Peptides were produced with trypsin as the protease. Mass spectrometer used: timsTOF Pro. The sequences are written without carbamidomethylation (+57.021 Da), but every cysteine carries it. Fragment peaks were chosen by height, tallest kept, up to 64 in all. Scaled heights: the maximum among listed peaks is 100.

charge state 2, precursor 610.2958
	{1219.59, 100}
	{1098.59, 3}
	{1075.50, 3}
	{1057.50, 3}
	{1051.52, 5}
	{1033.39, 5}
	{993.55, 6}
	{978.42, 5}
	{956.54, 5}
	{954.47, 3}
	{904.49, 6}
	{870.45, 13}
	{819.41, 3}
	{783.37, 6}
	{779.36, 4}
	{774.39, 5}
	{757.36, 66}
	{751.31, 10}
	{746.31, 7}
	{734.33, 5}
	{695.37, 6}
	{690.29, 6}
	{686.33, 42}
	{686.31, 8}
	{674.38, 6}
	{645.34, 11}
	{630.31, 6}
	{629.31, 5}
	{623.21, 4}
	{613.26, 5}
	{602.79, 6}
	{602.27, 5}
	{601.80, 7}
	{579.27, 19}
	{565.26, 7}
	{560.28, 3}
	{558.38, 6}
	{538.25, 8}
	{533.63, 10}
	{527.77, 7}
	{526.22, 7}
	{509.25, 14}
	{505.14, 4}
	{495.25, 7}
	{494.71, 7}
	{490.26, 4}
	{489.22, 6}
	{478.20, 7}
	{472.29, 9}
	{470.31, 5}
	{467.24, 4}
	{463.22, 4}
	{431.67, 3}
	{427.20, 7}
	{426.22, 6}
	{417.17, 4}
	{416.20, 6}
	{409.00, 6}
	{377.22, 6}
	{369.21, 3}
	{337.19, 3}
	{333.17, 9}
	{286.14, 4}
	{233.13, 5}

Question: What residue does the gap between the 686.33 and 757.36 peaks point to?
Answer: The residue matching the gap of 71.03 is alanine (A), residue mass 71.04.

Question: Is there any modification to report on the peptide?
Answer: Yes, modified as follows: oxidation on M3.

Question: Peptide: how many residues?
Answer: 11 residues long.

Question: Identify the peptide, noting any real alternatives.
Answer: TTM(ox)IAGGAYYR
Confidence: 99%
Other contenders: none

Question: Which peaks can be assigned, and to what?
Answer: 757.36: y7, 686.33: y6, 509.25: y9^2, 870.45: y8, 463.22: b4

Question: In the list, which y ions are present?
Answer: y6, y7, y8 and y9.

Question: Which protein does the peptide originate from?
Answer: Outer membrane protein beta-barrel domain-containing protein (BruAb1_1464, Q57C42), residues 117 to 127.